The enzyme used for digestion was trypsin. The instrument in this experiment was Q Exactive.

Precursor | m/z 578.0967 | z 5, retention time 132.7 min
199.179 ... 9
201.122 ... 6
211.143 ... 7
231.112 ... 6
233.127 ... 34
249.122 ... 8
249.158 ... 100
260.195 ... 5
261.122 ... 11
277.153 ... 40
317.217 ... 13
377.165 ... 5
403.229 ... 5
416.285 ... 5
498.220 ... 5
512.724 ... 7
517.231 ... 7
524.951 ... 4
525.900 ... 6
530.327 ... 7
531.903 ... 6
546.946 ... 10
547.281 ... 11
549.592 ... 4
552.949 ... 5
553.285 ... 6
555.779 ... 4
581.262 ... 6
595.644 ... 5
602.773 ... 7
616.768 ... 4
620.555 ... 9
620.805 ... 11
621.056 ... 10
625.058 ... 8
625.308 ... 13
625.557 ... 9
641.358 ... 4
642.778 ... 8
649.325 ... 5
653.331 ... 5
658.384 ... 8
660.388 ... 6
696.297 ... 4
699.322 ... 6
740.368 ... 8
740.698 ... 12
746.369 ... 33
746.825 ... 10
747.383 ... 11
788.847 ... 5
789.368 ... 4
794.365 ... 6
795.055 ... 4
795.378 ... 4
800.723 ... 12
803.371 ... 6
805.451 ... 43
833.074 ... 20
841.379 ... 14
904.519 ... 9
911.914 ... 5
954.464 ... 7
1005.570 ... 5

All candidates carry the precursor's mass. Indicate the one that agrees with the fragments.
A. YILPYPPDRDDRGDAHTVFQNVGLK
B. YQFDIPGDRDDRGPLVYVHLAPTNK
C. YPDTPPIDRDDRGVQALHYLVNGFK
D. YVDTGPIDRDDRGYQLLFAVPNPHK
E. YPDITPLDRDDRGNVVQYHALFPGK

A fits best.

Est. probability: 99%
Marked peaks: 201.122 is internal TV, 211.143 is internal LP, 233.127 is internal PY-CO, 249.158 is a2+, 260.195 is y2+, 261.122 is internal PY, 277.153 is b2+, 317.217 is y3+, 403.229 is y7++, 416.285 is y4+, 530.327 is y5+, 552.949 is y15+++, 553.285 is y15+++ 13C, 581.262 is internal PPDRD, 641.358 is y6-NH3+, 658.384 is y6+, 746.369 is y20+++, 800.723 is y21+++, 805.451 is y7+, 833.074 is y22+++, 904.519 is y8+, 1005.570 is y9+